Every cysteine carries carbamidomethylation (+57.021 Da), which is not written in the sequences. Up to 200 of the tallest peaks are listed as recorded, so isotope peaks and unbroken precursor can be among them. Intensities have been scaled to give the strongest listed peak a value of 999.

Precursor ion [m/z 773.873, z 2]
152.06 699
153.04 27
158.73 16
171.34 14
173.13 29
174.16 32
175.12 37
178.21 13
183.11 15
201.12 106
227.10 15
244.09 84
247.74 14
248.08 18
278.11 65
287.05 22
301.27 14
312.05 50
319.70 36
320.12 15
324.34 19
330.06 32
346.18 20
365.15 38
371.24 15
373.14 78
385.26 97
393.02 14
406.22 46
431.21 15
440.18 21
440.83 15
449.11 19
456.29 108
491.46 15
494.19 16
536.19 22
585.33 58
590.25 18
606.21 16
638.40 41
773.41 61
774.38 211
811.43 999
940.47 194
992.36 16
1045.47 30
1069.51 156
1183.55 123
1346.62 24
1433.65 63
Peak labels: [(175.12, "y1 +R"), (385.26, "y3 +PL"), (456.29, "y4 +A"), (585.33, "y5 +E"), (811.43, "y7 +PE"), (406.22, "y7^2+"), (940.47, "y8 +E"), (1069.51, "y9 +E"), (1183.55, "y10 +N"), (1346.62, "y11 +Y"), (1433.65, "y12 +S"), (201.12, "b2 +IS"), (183.11, "b2-18"), (346.18, "b3-18"), (590.25, "b5-17"), (173.13, "a2"), (227.10, "int. EP"), (244.09, "int. NE"), (278.11, "int. YN"), (373.14, "int. NEE"), (494.19, "int. SYNE")]
Rank 1: ISYNEEPEEAPLR (confident, 99%)
Modifications: none
Molecular formula: C67H103N17O25
Matched intensity: 60%
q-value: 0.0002
Species: Caenorhabditis elegans
Stretches of unproven order: P7-E8, P11-L12

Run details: Biological source: Caenorhabditis elegans. The sample: material: whole worm lysate, RNA bait pulldown; time: gravid adult; medium: NGM plates with E. coli HB101. Cleaved with trypsin. Instrument | Q Exactive. The peak lists were processed by MaxQuant, which moves fragments of known charge to their 1+ m/z.